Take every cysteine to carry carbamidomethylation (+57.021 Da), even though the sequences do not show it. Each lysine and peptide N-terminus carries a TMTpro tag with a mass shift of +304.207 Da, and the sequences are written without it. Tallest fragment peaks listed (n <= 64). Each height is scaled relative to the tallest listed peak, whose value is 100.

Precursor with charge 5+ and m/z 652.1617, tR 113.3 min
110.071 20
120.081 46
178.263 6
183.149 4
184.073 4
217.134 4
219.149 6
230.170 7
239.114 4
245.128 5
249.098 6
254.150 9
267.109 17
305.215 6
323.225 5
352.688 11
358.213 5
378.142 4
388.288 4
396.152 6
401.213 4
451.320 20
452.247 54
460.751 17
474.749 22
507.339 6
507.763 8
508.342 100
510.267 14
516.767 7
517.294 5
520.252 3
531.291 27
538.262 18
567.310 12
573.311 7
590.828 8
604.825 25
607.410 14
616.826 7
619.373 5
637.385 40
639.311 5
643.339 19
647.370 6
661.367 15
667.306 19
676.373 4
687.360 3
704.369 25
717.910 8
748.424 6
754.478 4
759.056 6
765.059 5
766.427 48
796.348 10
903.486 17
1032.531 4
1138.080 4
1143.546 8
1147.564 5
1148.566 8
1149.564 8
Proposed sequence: FDHPFLFIIFEEHTQSPIFVGK
Certainty: 50%
Could also be: FDHPFLFIIFEEHTQSPLFVGK 50%
Fragment annotation (first sequence): {"110.071": "immonium H", "120.081": "immonium F", "217.134": "internal PF-CO", "239.114": "internal HT", "245.128": "internal PF", "249.098": "internal EH-H2O", "267.109": "internal EH", "305.215": "intact tag", "352.688": "b3++", "358.213": "internal PFL", "378.142": "internal EEH-H2O", "396.152": "internal EEH", "401.213": "b4++", "451.320": "y1", "474.749": "b5++", "508.342": "y2", "531.291": "b6++", "567.310": "b2", "604.825": "b7++", "607.410": "y3", "661.367": "b8++", "676.373": "a3", "704.369": "b3", "717.910": "b9++", "754.478": "y4", "765.059": "b16+++", "1138.080": "b16-H2O++"}

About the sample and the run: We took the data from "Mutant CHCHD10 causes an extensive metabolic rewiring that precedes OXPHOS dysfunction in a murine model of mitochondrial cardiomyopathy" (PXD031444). Derived from Mus musculus. Sample conditions: material: heart. The digesting enzyme was trypsin. Spectra were recorded on Orbitrap Fusion Lumos using HCD fragmentation.